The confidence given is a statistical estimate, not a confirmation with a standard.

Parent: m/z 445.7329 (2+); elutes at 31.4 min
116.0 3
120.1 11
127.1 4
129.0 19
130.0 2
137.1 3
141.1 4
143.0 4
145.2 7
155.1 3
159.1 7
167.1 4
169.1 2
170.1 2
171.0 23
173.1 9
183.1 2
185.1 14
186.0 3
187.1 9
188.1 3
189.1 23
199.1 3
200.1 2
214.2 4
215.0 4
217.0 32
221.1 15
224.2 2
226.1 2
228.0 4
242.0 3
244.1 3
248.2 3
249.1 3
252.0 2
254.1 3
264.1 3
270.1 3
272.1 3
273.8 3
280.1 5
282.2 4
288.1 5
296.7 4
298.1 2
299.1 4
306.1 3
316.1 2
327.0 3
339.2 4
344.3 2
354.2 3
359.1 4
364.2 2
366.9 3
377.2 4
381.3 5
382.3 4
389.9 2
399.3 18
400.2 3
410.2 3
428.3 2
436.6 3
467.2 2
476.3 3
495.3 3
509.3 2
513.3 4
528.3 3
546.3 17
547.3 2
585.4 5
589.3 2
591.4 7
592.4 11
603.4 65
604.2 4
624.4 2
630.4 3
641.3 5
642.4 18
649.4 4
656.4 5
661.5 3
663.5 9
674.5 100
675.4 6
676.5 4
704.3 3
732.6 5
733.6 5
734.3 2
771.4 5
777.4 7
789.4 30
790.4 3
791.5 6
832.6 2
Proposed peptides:
- TDAGFTLR[Label:13C(6)15N(4)], probability 99%
PTMs: a heavy SILAC label on R8
Chemical formula: C32[13C]6H61N7[15N]4O13
Bonds covered: 6 of 7
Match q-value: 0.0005
Protein's organism: Homo sapiens
Neutral mass: 889.451 Da
Fragment annotation:
ion	m/z
y1	185.1
y3	399.3
y4	546.3
y5	603.4
y6	674.5
y7	789.4
b2	217.0
b3	288.1
y1-H2O	167.1
y3-H2O	381.3
y4-H2O	528.3
y5-H2O	585.4
y6-H2O	656.4
y7-H2O	771.4
b2-H2O	199.1
b3-H2O	270.1
a2	189.1
immonium F	120.1
y3 13C	400.2
y4 13C	547.3
y5 13C	604.2
y6 13C	675.4
y7 13C	790.4

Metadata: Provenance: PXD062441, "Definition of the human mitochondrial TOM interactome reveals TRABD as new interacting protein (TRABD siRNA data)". Origin (species): Homo sapiens. Sample details: strain: HEK293 Flp-In T-REx; material: whole cell lysate; medium: SILAC DMEM high glucose with 10% dialyzed FBS; time: 72 h after siRNA transfection; silac mix: TRABD siRNA versus non-targeting siRNA. The peptides result from digestion with trypsin. Fragmentation by HCD; spectra measured on Orbitrap Ascend. MS2 resolution: low (0.5 m/z tolerance).